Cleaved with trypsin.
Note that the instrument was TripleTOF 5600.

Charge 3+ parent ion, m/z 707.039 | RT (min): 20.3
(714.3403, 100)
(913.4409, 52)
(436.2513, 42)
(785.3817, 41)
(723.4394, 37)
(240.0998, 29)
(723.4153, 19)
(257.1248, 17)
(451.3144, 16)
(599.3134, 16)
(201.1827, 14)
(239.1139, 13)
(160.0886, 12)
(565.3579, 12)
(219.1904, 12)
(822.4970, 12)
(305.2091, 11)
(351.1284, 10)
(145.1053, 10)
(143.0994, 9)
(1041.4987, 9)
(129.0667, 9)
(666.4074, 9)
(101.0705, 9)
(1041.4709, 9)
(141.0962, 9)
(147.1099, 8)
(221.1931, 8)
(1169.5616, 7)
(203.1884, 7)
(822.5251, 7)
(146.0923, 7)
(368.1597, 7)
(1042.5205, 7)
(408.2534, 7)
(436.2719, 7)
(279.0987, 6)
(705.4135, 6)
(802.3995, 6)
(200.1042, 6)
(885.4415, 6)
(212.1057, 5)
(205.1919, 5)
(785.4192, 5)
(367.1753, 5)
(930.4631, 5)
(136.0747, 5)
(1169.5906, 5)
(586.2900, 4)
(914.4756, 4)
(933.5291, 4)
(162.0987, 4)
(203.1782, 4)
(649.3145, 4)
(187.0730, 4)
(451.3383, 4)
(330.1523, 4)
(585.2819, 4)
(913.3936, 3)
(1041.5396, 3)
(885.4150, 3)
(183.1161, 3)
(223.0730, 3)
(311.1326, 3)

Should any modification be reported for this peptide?
Yes. To report: an iTRAQ 8-plex tag on the N-terminus and an iTRAQ 8-plex tag on K13.

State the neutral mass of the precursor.
The neutral mass is 2118.095 Da, from (m/z − 1.00728) × 3.

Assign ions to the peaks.
| m/z | ion |
|---|---|
| 451.3144 | y(1) |
| 565.3579 | y(2) |
| 666.4074 | y(3) |
| 723.4394 | y(4) |
| 822.4970 | y(5) |
| 436.2513 | b(1) |
| 599.3134 | b(2) |
| 714.3403 | b(3) |
| 785.3817 | b(4) |
| 913.4409 | b(5) |
| 1041.4987 | b(6) |
| 1169.5616 | b(7) |
| 705.4135 | y(4)-H2O |
| 933.5291 | y(6)-NH3 |
| 408.2534 | a(1) |
| 885.4415 | a(5) |
| 187.0730 | DA internal |
| 200.1042 | AQ internal |
| 257.1248 | QQ internal |
| 279.0987 | YD internal |
| 101.0705 | imm(Q) |
| 136.0747 | imm(Y) |

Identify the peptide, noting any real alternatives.
1. (itraq8)-MYDAQQQQVGTNK(itraq8), probability 0.99

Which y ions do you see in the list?
y1, y2, y3, y4 and y5.

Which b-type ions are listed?
b1, b2, b3, b4, b5, b6 and b7.

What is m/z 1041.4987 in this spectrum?
The signal at m/z 1041.4987 is annotated b(6): the first 6 residues (MYDAQQ), charge 1+.

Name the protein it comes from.
Prolow-density lipoprotein receptor-related protein 1 (Lrp1, Q91ZX7), residues 795 to 807.